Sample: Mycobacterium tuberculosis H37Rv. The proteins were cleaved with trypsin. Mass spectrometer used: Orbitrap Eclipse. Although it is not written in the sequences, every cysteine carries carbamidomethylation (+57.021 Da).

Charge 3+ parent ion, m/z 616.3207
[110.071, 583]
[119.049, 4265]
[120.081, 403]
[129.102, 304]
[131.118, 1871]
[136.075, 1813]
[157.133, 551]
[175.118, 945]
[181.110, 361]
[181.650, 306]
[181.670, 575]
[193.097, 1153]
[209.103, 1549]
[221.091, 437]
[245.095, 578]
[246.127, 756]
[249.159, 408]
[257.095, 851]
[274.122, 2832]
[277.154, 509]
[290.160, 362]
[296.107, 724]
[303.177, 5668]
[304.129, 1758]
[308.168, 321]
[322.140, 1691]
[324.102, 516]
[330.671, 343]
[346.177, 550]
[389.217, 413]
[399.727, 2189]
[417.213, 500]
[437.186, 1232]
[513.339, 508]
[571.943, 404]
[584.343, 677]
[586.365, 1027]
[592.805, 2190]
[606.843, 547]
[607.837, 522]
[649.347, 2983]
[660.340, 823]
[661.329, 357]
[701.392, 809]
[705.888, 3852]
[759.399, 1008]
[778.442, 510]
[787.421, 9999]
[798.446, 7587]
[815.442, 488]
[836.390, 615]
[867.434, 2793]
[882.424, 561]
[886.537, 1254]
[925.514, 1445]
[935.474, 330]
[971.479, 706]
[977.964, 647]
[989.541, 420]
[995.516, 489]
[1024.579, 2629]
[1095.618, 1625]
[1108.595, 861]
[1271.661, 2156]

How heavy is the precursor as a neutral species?
A neutral mass of 1845.940 Da follows from (m/z − 1.00728) × 3.

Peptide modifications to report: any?
No, there is none to report.

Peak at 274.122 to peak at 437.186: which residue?
Gap: 163.064 | Match: tyrosine (Y) | Residue mass: 163.063

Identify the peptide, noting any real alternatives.
LCYLIGRPDLVEDQR [99%]

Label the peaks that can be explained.
787.421 [y13++] | 303.177 [y2] | 705.888 [y12++] | 649.347 [y11++] | 274.122 [b2] | 867.434 [y14++] | 592.805 [y10++] | 136.075 [Y immonium] | 437.186 [b3] | 759.399 [y6] | 175.118 [y1] | 246.127 [a2] | 296.107 [internal-CY-CO] | 971.479 [y8] | 324.102 [internal-CY] | 277.154 [internal-YL] | 249.159 [internal-YL-CO]
Probable second peptide in the scan: HAVFYEVLVR, charge 2, m/z 616.84; its peaks: 209.103 [b2] | 778.442 [y6] | 925.514 [y7] | 1024.579 [y8] | 1095.618 [y9]